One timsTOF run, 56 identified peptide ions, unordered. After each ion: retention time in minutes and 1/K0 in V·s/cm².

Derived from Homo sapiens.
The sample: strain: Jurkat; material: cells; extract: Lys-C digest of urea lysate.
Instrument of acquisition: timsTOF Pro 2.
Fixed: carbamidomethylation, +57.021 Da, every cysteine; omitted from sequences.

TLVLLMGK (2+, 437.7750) RT 35.8 min; 1/K0 = 0.767
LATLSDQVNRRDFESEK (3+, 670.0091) RT 24.7 min; 1/K0 = 0.903
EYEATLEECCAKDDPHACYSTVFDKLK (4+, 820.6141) RT 31.9 min; 1/K0 = 1.002
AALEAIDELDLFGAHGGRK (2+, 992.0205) RT 38.4 min; 1/K0 = 1.183
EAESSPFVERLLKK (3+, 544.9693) RT 31.0 min; 1/K0 = 0.780
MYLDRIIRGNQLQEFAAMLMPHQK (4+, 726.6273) RT 46.6 min; 1/K0 = 0.924
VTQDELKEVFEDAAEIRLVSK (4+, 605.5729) RT 43.2 min; 1/K0 = 0.876
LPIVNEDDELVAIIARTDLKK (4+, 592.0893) RT 43.2 min; 1/K0 = 0.806
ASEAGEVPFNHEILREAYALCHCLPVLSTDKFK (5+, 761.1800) RT 43.2 min; 1/K0 = 0.967
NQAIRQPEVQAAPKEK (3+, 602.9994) RT 17.9 min; 1/K0 = 0.887
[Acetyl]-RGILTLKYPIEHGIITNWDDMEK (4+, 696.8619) RT 40.5 min; 1/K0 = 0.933
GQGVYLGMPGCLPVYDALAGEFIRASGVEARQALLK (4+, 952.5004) RT 52.5 min; 1/K0 = 1.109
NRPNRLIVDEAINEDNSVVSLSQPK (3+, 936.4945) RT 32.5 min; 1/K0 = 0.973
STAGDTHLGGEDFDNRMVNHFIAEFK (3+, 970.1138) RT 39.1 min; 1/K0 = 1.016
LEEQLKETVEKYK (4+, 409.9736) RT 26.0 min; 1/K0 = 0.733
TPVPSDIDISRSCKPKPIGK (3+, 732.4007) RT 24.0 min; 1/K0 = 0.941
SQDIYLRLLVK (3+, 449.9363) RT 36.6 min; 1/K0 = 0.735
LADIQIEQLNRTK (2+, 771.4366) RT 28.7 min; 1/K0 = 1.050
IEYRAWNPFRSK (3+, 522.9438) RT 30.3 min; 1/K0 = 0.778
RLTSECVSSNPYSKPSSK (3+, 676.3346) RT 18.6 min; 1/K0 = 0.920
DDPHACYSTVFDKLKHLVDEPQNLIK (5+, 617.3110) RT 43.5 min; 1/K0 = 0.856
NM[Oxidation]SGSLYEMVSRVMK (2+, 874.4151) RT 39.6 min; 1/K0 = 1.144
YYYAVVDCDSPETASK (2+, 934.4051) RT 28.9 min; 1/K0 = 1.096
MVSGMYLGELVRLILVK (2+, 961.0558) RT 55.1 min; 1/K0 = 1.216
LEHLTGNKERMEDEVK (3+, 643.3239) RT 18.8 min; 1/K0 = 0.895
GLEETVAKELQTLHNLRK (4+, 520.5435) RT 38.3 min; 1/K0 = 0.740
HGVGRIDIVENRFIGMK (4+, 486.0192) RT 30.1 min; 1/K0 = 0.803
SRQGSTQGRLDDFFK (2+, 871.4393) RT 27.3 min; 1/K0 = 1.050
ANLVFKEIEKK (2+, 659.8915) RT 24.6 min; 1/K0 = 0.977
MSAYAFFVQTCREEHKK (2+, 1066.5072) RT 29.7 min; 1/K0 = 1.262
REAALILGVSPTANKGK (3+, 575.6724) RT 25.8 min; 1/K0 = 0.895
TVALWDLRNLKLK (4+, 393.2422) RT 37.8 min; 1/K0 = 0.726
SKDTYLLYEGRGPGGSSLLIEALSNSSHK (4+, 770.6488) RT 37.6 min; 1/K0 = 1.002
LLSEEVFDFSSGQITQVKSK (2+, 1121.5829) RT 38.6 min; 1/K0 = 1.269
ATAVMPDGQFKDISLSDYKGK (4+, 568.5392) RT 31.5 min; 1/K0 = 0.863
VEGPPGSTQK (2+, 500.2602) RT 14.7 min; 1/K0 = 0.789
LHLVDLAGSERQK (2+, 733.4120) RT 25.7 min; 1/K0 = 1.049
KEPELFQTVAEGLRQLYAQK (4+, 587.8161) RT 45.5 min; 1/K0 = 0.808
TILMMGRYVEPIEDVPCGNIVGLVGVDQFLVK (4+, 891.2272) RT 51.4 min; 1/K0 = 1.077
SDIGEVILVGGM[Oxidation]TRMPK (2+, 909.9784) RT 35.5 min; 1/K0 = 1.195
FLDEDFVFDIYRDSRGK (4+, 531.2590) RT 42.2 min; 1/K0 = 0.758
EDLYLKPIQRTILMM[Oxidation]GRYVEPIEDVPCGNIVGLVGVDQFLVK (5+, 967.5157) RT 52.9 min; 1/K0 = 1.121
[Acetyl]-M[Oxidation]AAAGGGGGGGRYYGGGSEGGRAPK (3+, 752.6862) RT 17.3 min; 1/K0 = 0.989
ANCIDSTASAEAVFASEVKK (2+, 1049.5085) RT 33.1 min; 1/K0 = 1.245
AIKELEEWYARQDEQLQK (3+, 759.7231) RT 33.0 min; 1/K0 = 0.897
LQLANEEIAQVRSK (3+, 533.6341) RT 27.5 min; 1/K0 = 0.824
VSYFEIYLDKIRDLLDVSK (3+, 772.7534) RT 53.6 min; 1/K0 = 0.951
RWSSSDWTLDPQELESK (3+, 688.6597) RT 36.2 min; 1/K0 = 0.830
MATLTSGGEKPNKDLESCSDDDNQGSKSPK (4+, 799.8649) RT 19.6 min; 1/K0 = 0.987
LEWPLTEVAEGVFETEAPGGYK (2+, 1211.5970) RT 52.1 min; 1/K0 = 1.256
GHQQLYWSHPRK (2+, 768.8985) RT 17.1 min; 1/K0 = 0.980
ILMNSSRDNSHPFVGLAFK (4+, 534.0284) RT 33.2 min; 1/K0 = 0.846
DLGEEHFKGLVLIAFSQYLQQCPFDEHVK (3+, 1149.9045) RT 49.4 min; 1/K0 = 1.261
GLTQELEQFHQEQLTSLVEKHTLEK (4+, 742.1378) RT 46.6 min; 1/K0 = 0.970
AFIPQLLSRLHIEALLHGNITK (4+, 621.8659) RT 46.3 min; 1/K0 = 0.859
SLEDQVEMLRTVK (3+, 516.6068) RT 33.5 min; 1/K0 = 0.771